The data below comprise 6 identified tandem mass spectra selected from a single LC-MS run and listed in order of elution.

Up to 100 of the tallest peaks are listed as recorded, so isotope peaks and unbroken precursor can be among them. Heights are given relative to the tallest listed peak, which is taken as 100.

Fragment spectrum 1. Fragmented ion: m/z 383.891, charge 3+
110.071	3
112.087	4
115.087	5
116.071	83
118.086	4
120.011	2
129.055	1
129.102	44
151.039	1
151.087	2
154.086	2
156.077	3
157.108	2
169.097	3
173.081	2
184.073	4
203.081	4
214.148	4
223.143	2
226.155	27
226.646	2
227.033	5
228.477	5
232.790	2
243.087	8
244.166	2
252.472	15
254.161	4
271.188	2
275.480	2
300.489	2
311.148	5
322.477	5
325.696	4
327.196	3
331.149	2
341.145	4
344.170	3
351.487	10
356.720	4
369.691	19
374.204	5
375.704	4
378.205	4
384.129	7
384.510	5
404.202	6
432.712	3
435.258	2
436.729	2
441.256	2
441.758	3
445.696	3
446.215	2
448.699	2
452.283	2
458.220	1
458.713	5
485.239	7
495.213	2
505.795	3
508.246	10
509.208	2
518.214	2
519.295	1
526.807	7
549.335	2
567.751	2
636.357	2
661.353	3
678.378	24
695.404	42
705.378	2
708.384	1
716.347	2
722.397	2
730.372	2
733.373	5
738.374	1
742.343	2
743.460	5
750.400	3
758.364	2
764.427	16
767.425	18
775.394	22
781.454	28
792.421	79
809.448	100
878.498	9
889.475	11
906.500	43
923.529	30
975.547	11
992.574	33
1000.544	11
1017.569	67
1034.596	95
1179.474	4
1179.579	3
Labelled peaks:
116.07: y1
244.17: y2
157.11: b2^2
695.40: b5
809.45: b6
906.50: b7
1034.60: b8
975.55: y8-18
452.28: b3-17
226.16: b3-18^2
226.65: b3-17^2
549.34: b4-17
678.38: b5-17
792.42: b6-17
889.48: b7-17
1017.57: b8-17
781.45: a6
254.16: internal-RP
341.15: internal-PEN
112.09: imm R-17
Peptide: RRRPENPKP
Certainty: high, 99%
Elemental formula: C48H84N20O13 | Explained intensity: 58% | Order not fixed by the main ion series: R3-E5

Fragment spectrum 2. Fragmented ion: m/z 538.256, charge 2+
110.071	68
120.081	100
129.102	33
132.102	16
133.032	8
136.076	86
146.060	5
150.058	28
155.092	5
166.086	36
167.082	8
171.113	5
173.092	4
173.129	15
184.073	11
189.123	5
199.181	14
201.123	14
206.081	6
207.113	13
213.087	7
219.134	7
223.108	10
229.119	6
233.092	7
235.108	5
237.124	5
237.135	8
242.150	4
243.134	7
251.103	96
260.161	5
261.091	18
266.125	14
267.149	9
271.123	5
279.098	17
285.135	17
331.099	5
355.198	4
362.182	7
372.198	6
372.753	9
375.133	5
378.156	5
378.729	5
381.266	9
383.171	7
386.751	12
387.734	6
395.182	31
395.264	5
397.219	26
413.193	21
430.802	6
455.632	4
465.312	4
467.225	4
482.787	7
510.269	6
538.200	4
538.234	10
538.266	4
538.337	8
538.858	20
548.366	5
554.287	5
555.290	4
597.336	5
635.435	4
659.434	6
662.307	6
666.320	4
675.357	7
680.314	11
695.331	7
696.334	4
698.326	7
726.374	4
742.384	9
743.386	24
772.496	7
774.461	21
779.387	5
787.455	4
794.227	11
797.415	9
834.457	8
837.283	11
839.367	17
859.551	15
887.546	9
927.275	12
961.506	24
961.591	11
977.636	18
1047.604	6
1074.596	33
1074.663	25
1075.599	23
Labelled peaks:
132.10: y1
260.16: y2
397.22: y3
597.34: y5
726.37: y6
797.42: y7
279.10: b2
242.15: y2-18
243.13: y2-17
251.10: a2
467.23: internal-ETVH
110.07: imm H
136.08: imm Y
Peptide: DYAETVHQL
Certainty: high, 99%
Elemental formula: C47H70N12O17 | Explained intensity: 26% | Order not fixed by the main ion series: D1-Y2, T5-V6

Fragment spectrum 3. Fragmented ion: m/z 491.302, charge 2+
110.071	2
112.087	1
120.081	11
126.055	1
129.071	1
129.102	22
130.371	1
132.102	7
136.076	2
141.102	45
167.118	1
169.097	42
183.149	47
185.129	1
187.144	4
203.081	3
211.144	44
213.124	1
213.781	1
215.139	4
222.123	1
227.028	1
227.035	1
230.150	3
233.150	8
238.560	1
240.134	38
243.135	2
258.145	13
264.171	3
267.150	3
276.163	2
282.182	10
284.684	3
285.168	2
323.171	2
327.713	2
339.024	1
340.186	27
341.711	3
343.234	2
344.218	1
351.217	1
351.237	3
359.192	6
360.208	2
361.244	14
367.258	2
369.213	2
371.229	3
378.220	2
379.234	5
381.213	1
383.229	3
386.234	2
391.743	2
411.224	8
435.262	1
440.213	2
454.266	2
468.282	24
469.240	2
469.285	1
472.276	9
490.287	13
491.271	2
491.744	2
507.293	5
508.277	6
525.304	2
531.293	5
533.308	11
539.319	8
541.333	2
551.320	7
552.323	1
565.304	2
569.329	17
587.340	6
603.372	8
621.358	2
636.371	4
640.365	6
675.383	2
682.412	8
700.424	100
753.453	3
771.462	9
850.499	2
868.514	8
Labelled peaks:
132.10: y1
233.15: y2
361.24: y3
603.37: y5
700.42: y6
771.46: y7
386.23: y7^2
868.51: y8
211.14: b2
282.18: b3
379.23: b4
621.36: b6
850.50: b8
215.14: y2-18
343.23: y3-18
344.22: y3-17
472.28: y4-18
682.41: y6-18
341.71: y6-18^2
753.45: y7-18
264.17: b3-18
183.15: a2
351.24: a4
141.10: internal-PA-28
169.10: internal-PA
230.15: internal-KT
240.13: internal-EK-18
243.14: internal-IE
258.15: internal-EK
340.19: internal-PIE
359.19: internal-EKT
371.23: internal-IEK
411.22: internal-APIE
468.28: internal-PIEK
508.28: internal-PAPIE
569.33: internal-PIEKT
636.37: internal-PAPIEK
469.29: internal-PIEK iso1
Peptide: LPAPIEKTI
Certainty: high, 99%
Elemental formula: C46H80N10O13 | Explained intensity: 77% | Order not fixed by the main ion series: I5-E6

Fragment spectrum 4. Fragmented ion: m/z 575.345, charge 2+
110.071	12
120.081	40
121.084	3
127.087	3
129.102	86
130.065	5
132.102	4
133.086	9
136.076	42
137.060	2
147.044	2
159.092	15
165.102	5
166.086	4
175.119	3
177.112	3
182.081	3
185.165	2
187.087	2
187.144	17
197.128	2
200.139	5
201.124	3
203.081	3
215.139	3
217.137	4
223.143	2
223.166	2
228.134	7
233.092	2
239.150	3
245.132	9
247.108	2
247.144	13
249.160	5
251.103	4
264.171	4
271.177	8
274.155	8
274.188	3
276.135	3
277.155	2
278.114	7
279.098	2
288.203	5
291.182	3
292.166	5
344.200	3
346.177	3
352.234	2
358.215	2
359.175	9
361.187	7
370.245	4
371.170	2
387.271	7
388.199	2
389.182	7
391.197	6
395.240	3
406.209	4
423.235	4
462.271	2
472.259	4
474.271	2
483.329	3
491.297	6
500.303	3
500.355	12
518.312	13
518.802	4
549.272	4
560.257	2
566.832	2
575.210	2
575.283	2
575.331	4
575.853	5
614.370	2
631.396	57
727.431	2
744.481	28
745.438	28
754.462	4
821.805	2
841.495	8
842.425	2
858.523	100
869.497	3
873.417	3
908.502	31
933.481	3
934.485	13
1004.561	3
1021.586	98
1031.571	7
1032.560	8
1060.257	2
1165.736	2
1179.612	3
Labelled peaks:
132.10: y1
288.20: y2
387.27: y3
500.36: y4
631.40: y5
744.48: y6
858.52: y7
1021.59: y8
292.17: b2
406.21: b3
271.18: y2-17
370.25: y3-17
483.33: y4-17
614.37: y5-17
841.50: y7-17
1004.56: y8-17
274.16: b2-18
388.20: b3-18
389.18: b3-17
423.24: b7-17^2
264.17: a2
566.83: p-17^2
200.14: internal-NI-28
217.14: internal-IM-28
228.13: internal-NI
245.13: internal-IM
278.11: internal-YN
344.20: internal-MLV
358.22: internal-IML
359.18: internal-NIM
391.20: internal-YNI
472.26: internal-NIML
500.30: internal-MLVR
136.08: imm Y
Peptide: KYNIMLVRL
Certainty: high, 99%
Elemental formula: C53H92N14O12S | Explained intensity: 52% | Order not fixed by the main ion series: none

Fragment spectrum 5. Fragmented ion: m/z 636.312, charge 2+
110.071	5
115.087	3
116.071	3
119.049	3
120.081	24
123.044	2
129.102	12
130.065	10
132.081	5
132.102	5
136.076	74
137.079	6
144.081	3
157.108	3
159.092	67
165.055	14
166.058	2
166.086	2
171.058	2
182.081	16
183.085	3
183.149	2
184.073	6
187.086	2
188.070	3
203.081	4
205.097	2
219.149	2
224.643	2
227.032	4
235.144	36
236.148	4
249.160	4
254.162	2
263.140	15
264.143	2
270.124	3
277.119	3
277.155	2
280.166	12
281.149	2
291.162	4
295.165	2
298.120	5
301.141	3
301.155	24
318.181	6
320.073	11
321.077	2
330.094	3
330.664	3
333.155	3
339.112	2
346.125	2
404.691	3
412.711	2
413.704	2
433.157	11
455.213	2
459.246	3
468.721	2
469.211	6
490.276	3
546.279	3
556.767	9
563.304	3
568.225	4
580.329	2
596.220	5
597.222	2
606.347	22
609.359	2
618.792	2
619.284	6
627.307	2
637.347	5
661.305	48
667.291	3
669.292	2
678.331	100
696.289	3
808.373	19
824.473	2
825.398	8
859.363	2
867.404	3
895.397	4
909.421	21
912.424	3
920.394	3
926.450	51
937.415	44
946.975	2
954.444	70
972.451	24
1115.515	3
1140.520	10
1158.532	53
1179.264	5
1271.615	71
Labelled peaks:
132.10: y1
318.18: y2
1115.52: y8
563.30: b4
678.33: b5
825.40: b6
954.44: b7
1140.52: b8
459.25: b3-17
546.28: b4-17
661.31: b5-17
330.66: b5-18^2
808.37: b6-17
404.69: b6-17^2
937.42: b7-17
468.72: b7-18^2
469.21: b7-17^2
926.45: a7
627.31: p-18^2
1271.62: p
277.12: internal-FE
120.08: imm F
136.08: imm Y
159.09: imm W
137.08: imm Y iso1
Peptide: RRYSDFEWL
Certainty: high, 99%
Elemental formula: C59H82N16O16 | Explained intensity: 57% | Order not fixed by the main ion series: R2-S4

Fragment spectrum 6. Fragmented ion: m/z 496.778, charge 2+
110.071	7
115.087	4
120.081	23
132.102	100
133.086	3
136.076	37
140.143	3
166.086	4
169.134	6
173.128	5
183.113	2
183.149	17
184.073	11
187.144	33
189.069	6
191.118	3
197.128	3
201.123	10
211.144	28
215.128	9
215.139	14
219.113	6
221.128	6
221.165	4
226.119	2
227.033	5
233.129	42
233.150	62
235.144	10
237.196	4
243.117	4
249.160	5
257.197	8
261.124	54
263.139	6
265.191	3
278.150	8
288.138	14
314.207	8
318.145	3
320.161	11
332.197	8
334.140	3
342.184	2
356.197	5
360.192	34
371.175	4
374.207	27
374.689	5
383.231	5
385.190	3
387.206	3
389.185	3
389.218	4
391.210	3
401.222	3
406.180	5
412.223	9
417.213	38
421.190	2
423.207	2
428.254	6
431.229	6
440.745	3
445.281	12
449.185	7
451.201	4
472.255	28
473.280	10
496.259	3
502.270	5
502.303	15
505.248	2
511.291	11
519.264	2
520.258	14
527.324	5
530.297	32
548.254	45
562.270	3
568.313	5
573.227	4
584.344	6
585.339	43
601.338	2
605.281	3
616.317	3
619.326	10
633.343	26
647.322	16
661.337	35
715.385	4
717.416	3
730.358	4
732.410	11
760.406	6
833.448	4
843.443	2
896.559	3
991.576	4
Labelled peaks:
132.10: y1
233.15: y2
211.14: b2
374.21: b3
473.28: b4
530.30: b5
661.34: b6
760.41: b7
215.14: y2-18
314.21: y3-18
502.27: y5-18
601.34: y6-18
356.20: b3-18
843.44: b8-18
183.15: a2
445.28: a4
502.30: a5
633.34: a6
732.41: a7
288.14: internal-VGM
320.16: internal-YVG
360.19: internal-PYV
387.21: internal-VGMV
389.19: internal-GMVT
417.21: internal-PYVG
451.20: internal-YVGM
548.25: internal-PYVGM
647.32: internal-PYVGMV
136.08: imm Y
Peptide: LPYVGMVTI
Certainty: high, 99%
Elemental formula: C47H77N9O12S | Explained intensity: 53% | Order not fixed by the main ion series: L1-P2

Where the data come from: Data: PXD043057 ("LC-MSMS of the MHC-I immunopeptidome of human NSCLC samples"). Sample organism: Homo sapiens. Frozen tumor tissue homogenized in CHAPS lysis buffer; MHC I complexes immunoprecipitated with W6/32 antibody beads, acid-eluted, peptides desalted on C18 stage tips; label-free nanoLC-MS/MS (C18, positive mode) on Q Exactive HF or Orbitrap Exploris 480. Recorded for this sample: material: lung tumor tissue; clinical group: non-small cell lung carcinoma; extract: MHC class I immunoprecipitation (W6/32), eluted peptides. Enzyme: none (no digestion step).